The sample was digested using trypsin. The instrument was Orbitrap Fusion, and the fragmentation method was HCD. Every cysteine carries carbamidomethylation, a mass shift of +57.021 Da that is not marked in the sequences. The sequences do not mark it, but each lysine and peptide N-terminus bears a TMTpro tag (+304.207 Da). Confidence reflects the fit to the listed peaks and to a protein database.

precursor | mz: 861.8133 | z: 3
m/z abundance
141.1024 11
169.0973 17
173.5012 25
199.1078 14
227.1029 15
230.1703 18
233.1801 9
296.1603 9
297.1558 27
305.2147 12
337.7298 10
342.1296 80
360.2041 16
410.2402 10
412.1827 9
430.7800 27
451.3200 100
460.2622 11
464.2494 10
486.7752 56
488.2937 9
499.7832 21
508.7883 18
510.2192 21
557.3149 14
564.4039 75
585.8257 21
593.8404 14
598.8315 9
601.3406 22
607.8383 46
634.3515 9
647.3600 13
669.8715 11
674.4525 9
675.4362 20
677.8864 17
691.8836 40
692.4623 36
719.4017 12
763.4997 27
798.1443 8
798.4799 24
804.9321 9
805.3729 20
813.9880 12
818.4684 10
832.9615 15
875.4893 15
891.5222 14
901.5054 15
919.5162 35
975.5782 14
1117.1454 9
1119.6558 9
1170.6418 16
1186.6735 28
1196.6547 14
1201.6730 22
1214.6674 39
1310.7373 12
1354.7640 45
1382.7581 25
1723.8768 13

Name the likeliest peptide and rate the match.
REEVTPPTPAPEDPAQLK, 0.99

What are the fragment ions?
internal-PA-CO = 141.1024; internal-PA = 169.0973; internal-TP = 199.1078; internal-PE = 227.1029; internal-TPP = 296.1603; internal-PAQ = 297.1558; cleaved tag = 305.2147; internal-PED = 342.1296; b3++ = 360.2041; internal-PAQL = 410.2402; internal-DPAQ = 412.1827; y5++ = 430.7800; y1 = 451.3200; b5++ = 460.2622; internal-PPTPA = 464.2494; y6++ = 488.2937; b6-H2O++ = 499.7832; b6++ = 508.7883; internal-PAPED = 510.2192; b7++ = 557.3149; y2 = 564.4039; b8-H2O++ = 598.8315; y8++ = 601.3406; b8++ = 607.8383; b9-H2O++ = 647.3600; y3-H2O = 674.4525; y3-NH3 = 675.4362; b10++ = 691.8836; y3 = 692.4623; b3 = 719.4017; y4 = 763.4997; b12++ = 804.9321; b4 = 818.4684; y13++ = 832.9615; a5 = 891.5222; b5-H2O = 901.5054; b5 = 919.5162; y6 = 975.5782; a8 = 1186.6735; b8-H2O = 1196.6547; y8 = 1201.6730; b8 = 1214.6674; a10 = 1354.7640; b10 = 1382.7581; b13 = 1723.8768